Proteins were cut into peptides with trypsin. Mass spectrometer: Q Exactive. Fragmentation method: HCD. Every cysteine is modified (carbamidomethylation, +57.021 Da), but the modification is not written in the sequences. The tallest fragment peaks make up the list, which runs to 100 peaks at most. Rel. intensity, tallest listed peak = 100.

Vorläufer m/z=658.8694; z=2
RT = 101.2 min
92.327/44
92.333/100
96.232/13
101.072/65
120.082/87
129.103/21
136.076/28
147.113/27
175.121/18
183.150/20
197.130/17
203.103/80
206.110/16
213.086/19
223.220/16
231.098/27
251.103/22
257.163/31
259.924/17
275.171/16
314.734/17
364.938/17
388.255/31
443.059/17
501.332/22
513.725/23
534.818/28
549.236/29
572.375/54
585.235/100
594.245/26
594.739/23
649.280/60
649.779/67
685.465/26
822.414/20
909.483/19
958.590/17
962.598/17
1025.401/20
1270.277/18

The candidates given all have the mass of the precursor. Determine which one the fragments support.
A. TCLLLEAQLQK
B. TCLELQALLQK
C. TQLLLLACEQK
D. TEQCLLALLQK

D, that is, TEQCLLALLQK. b and y ions matched in the spectrum: 3 for A, 5 for B, 2 for C and 8 for D.

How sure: high
Peaks accounted for:
ion	m/z
a2	203.103
imm. Q	101.072
y5	572.375
y2-H2O	257.163
y3	388.255
b2	231.098
y1	147.113
y6	685.465
y4	501.332
y1-H2O	129.103
b2-H2O	213.086
y8	958.590
y2	275.171